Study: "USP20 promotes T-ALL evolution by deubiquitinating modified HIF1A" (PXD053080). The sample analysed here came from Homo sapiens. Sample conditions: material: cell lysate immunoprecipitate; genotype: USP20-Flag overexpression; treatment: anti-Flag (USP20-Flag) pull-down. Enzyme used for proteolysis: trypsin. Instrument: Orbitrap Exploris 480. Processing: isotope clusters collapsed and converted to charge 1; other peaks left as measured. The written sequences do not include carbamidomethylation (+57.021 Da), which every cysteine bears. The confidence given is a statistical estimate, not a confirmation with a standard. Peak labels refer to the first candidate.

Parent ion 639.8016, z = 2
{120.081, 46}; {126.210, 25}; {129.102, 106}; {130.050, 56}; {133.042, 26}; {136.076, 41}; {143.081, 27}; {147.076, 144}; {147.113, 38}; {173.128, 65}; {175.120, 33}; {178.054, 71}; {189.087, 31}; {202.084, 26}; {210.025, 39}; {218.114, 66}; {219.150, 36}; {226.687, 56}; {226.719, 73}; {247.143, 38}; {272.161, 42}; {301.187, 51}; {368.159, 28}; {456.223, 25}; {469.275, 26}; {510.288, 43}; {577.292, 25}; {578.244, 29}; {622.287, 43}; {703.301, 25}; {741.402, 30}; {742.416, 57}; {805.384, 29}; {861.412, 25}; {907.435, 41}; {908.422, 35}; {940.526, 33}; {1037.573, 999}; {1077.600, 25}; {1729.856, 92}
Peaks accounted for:
- imm F, 120.081
- y1-NH3, 130.050
- y1, 147.076
- y2, 218.114
- a2, 219.150
- b2, 247.143
- y4-H2O, 456.223
- b5, 578.244
- b7, 805.384
Candidate: VFSDEVQQQAQ [almost certain, 99%]
Explained intensity: 17% | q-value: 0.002 | Measured neutral mass: 1277.589 Da | Residues whose order the peaks leave open: V1-F2, S3-E5, V6-Q7